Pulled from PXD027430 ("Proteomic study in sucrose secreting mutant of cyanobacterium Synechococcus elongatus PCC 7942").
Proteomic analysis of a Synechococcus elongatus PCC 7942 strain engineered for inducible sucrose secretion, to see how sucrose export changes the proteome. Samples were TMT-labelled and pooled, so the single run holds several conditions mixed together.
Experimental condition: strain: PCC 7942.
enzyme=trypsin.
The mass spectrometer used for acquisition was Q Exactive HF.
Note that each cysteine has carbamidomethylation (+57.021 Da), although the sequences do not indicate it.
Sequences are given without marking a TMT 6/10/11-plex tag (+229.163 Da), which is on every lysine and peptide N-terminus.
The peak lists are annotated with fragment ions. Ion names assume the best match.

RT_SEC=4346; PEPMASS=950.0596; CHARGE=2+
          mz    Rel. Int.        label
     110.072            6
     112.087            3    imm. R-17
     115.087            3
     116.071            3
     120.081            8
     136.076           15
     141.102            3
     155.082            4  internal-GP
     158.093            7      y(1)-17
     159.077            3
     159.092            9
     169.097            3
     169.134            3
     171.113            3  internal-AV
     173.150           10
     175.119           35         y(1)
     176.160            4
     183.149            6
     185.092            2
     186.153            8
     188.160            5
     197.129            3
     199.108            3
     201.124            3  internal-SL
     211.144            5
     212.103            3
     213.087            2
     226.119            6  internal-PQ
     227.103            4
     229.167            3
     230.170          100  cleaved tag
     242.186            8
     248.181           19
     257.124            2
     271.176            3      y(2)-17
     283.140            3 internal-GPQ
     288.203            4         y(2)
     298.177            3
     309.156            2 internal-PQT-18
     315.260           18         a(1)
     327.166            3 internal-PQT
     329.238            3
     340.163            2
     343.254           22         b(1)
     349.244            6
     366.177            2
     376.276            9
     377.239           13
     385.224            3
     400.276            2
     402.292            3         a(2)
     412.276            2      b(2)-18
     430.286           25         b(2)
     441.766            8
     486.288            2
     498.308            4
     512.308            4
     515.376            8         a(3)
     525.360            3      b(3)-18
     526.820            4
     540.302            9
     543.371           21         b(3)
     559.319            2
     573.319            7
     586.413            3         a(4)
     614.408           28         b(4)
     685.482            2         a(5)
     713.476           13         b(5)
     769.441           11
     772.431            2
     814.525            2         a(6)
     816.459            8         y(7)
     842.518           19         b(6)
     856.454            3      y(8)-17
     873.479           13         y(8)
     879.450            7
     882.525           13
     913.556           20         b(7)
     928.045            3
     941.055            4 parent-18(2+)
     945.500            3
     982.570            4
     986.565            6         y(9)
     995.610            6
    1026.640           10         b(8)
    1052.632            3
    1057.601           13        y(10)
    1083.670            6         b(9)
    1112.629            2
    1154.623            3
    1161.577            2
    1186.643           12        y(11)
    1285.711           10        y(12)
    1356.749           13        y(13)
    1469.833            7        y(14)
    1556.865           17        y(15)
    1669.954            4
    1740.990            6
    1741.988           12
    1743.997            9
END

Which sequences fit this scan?
LSLAVEAIGPQTTTIR
Certainty: high, 99%

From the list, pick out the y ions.
y1, y2, y7, y8, y9, y10, y11, y12, y13, y14 and y15.